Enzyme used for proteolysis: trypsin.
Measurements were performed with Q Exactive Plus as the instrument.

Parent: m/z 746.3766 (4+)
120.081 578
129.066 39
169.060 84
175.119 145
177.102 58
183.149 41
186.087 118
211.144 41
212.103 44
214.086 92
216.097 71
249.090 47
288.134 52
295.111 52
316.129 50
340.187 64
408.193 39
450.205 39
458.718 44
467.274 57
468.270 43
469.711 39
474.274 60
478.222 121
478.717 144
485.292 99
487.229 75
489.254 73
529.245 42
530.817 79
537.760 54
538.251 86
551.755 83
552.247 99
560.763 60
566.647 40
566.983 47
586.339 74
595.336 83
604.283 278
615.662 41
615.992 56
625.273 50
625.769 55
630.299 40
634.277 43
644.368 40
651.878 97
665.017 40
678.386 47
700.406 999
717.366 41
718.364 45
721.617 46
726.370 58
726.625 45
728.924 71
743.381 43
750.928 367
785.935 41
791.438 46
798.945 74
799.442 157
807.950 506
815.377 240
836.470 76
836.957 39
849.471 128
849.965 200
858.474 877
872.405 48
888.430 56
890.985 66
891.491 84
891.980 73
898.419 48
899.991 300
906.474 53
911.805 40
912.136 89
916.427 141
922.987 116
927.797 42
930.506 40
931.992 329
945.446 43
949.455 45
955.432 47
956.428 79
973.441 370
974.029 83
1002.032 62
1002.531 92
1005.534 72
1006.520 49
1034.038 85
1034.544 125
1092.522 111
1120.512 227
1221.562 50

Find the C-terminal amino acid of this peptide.
The residue is arginine (R).

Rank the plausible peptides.
GQFRDPNTGFM(+15.99)TNTPLEIFTITPGRR
Certainty: 0.99
Close rivals: nothing close

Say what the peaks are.
175.12 [y1 +R], 485.29 [y4 +PGR], 586.34 [y5 +T], 474.27 [y8^2 +FTI], 530.82 [y9^2 +I], 595.34 [y10^2 +E], 651.88 [y11^2 +L], 700.41 [y12^2 +P], 467.27 [y12^3], 750.93 [y13^2 +T], 807.95 [y14^2 +N], 858.47 [y15^2 +T], 931.99 [y16^2 +M(+15.99)], 1005.53 [y17^2 +F], 1034.04 [y18^2 +G], 186.09 [b2 +GQ], 489.25 [b4 +FR], 604.28 [b5 +D], 815.38 [b7 +PN], 408.19 [b7^2], 916.43 [b8 +T], 458.72 [b8^2], 973.44 [b9 +G], 487.23 [b9^2], 1120.51 [b10 +F], 560.76 [b10^2], 634.28 [b11^2 +M(+15.99)], 468.27 [y4-17], 930.51 [y8-17], 798.95 [y14-18^2], 799.44 [y14-17^2], 849.47 [y15-18^2], 849.97 [y15-17^2], 899.99 [y16-64^2], 922.99 [y16-18^2], 1002.03 [y18-64^2], 169.06 [b2-17], 316.13 [b3-17], 898.42 [b8-18], 450.21 [b8-17^2], 955.43 [b9-18], 956.43 [b9-17], 478.22 [b9-18^2], 478.72 [b9-17^2], 551.76 [b10-18^2], 552.25 [b10-17^2], 625.27 [b11-18^2], 625.77 [b11-17^2], 888.43 [a8], 945.45 [a9], 1092.52 [a10], 183.15 [internal PL-28], 211.14 [internal PL], 212.10 [internal PN], 216.10 [internal NT], 249.09 [internal M(+15.99)T], 295.11 [internal FM(+15.99)], 340.19 [internal PLE], 120.08 [Imm-F], 1002.53 [y18-64^2 13C], 1034.54 [y18^2 13C]